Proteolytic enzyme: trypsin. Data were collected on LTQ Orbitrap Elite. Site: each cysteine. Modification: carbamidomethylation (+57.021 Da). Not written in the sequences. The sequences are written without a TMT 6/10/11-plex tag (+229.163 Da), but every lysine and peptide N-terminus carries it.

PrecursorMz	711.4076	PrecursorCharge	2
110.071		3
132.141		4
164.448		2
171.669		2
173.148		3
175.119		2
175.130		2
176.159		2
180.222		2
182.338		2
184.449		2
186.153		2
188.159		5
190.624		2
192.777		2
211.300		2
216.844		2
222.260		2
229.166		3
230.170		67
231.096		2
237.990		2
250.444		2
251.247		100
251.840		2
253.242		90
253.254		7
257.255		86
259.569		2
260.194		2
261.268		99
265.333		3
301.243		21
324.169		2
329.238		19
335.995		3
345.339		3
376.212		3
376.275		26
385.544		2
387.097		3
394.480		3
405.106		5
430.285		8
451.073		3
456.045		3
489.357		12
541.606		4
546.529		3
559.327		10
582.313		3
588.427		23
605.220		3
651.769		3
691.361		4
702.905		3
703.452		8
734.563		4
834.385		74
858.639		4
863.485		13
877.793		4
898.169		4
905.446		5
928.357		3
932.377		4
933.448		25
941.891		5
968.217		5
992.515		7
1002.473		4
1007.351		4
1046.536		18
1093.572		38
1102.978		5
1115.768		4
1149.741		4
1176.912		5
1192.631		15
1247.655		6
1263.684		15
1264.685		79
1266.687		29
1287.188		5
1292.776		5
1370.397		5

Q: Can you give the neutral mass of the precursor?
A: The calculation (m/z − 1.00728) × 2 returns 1420.801 Da.

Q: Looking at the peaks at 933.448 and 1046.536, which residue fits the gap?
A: With a residue mass of 113.084, leucine or isoleucine (L/I) matches the gap of 113.088.

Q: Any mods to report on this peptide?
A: Nope.

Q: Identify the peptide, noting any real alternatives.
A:
1. VTECDVLK [confident, 99%]

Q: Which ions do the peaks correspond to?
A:
230.170	intact tag
301.243	a1
329.238	b1
376.275	y1
387.097	internal ECD-H2O
405.106	internal ECD
430.285	b2
489.357	y2
559.327	b3
588.427	y3
703.452	y4
834.385	b5
863.485	y5
933.448	b6
1046.536	b7
1093.572	y7

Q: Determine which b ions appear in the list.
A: b1, b2, b3, b5, b6 and b7.

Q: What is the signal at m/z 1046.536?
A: m/z 1046.536 is labelled b7, which refers to the first 7 residues (VTECDVL), charge 1+.

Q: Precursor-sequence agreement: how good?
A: Compared with the calculated m/z (711.4073), the error amounts to +0.4 ppm.